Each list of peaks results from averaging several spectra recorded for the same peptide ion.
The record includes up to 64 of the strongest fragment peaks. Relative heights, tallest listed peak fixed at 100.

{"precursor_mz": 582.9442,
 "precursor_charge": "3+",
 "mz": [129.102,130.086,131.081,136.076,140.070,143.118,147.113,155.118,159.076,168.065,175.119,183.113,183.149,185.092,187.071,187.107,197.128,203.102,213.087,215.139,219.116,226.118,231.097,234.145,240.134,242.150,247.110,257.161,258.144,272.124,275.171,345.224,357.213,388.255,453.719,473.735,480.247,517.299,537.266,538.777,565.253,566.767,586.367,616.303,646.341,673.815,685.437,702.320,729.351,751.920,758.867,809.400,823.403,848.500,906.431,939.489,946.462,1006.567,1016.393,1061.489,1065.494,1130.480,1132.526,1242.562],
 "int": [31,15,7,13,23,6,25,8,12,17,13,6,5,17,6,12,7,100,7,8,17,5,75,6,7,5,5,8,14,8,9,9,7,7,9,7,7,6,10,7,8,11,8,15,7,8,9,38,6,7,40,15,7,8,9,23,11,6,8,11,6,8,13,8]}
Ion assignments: y(1) +K (147.113) | y(2) +Q (275.171) | y(3) +L (388.255) | y(4) +E (517.299) | y(5) +E (646.341) | y(6) +Y (809.400) | y(7) +H (946.462) | y(7)^2 (473.735) | y(8) +D (1061.489) | y(9) +A (1132.526) | y(9)^2 (566.767) | y(10)^2 +V (616.303) | y(11)^2 +D (673.815) | y(12)^2 +G (702.320) | y(13)^2 +L (758.867) | b(2) +TE (231.097) | y(1)-18 (129.102) | y(1)-17 (130.086) | y(2)-18 (257.161) | y(2)-17 (258.144) | b(2)-18 (213.087) | a(2) (203.102) | int AD-28 (159.076) | int AD (187.071) | int LQ (242.150) | int GDV (272.124) | Imm-Y (136.076)
Best hit: TELGDVADHYEELQK
Confidence in the match: very strong
Calculated monoisotopic mass: 1745.8108 Da
Explained intensity: 61%
Backbone bonds with an ion: 13 of 14
Protein match: Alkyl hydroperoxide reductase C (ahpC, P0AE08)
Order not fixed by the main ion series: T1-E2

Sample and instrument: Sample from Escherichia coli. Fragmentation | HCD.